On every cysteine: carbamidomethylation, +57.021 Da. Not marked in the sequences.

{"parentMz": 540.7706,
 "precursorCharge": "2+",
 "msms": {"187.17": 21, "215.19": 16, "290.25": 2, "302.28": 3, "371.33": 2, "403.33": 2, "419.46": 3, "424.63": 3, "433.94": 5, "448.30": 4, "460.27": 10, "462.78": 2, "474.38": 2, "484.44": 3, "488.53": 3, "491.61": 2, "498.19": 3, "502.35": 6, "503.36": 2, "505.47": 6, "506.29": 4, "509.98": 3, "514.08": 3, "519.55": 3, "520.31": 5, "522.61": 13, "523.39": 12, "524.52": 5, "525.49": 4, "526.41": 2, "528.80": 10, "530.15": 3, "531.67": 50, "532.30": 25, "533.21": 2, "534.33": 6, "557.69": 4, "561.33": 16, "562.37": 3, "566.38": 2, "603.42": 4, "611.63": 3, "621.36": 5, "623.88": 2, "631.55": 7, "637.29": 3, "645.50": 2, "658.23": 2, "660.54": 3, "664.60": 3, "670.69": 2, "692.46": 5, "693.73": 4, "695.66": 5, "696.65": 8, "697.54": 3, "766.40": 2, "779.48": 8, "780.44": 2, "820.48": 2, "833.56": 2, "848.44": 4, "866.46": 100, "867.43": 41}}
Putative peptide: TISSMTGLDR
P(correct): 99%
Elemental formula: C43H77N13O17S
Error: -1.4 ppm
Bonds covered: 7 of 9
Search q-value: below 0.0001
Observed mass: 1079.527 Da
Order not shown by the fragments: T1-I2, D9-R10
Peak annotations: [(187.17, "a2"), (215.19, "b2"), (290.25, "y2"), (302.28, "b3"), (371.33, "b4-18"), (403.33, "y3"), (460.27, "y4"), (502.35, "b5-18"), (503.36, "b5-18 isotope"), (520.31, "b5"), (531.67, "prec-18^2"), (561.33, "y5"), (562.37, "y5 isotope"), (603.42, "b6-18"), (621.36, "b6"), (692.46, "y6"), (779.48, "y7"), (780.44, "y7 isotope"), (848.44, "y8-18"), (866.46, "y8"), (867.43, "y8 isotope")]

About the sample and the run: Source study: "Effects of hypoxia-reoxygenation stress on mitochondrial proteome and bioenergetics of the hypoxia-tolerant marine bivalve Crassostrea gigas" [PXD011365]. The sample derives from Magallana gigas. Digestion protease: trypsin. Fragment tolerance: 0.5 m/z.